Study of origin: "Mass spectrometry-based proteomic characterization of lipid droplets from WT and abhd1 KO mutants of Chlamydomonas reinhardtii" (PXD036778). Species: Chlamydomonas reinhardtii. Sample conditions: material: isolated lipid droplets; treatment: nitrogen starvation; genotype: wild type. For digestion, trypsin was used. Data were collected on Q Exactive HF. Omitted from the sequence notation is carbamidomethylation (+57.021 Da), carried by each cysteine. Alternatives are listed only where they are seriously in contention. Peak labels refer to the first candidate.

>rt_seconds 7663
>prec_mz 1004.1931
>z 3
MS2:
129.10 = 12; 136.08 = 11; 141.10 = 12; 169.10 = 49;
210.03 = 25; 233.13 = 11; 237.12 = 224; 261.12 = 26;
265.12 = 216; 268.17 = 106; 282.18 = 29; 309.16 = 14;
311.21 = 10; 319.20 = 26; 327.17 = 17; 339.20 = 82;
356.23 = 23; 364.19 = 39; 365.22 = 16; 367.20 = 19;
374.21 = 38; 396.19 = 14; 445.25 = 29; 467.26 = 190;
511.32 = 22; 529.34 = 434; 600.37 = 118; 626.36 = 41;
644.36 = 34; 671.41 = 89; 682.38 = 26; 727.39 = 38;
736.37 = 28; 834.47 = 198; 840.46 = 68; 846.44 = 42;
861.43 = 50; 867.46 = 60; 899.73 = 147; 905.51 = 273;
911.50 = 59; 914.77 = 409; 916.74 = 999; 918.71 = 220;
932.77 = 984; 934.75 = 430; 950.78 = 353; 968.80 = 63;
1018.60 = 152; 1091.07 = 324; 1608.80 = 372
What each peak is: 319.20 is y3 +ATK | 529.34 is y5 +PL | 600.37 is y6 +A | 671.41 is y7 +A | 834.47 is y8 +Y | 905.51 is y9 +A | 1018.60 is y10 +L | 1608.80 is y15 | 1091.07 is y20++ | 265.12 is b2 +TY | 364.19 is b3 +V | 129.10 is y1-H2O | 511.32 is y5-H2O | 237.12 is a2 | 268.17 is int(VPA) | 282.18 is int(APL) | 339.20 is int(PAVA) | 374.21 is int(PYI) | 445.25 is int(PYIA) | 467.26 is int(PAVAQ) | 136.08 is immonium Y
Best match: TYVPAVAQPYIAKAEETCLAYAAPLATK [90%]
Modified residues: only the fixed ones
Molecular formula: C138H216N32O41S
Calculated monoisotopic mass: 3009.5521 Da
Error: +1.8 ppm
Explained intensity: 41%
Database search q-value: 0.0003
Protein: Uncharacterized protein (CHLRE_09g405500v5, A0A2K3DF70)
Order taken from the database: T1-Y2, P4-Q8, P9-K13, A14-C18, P24-L25, A26-K28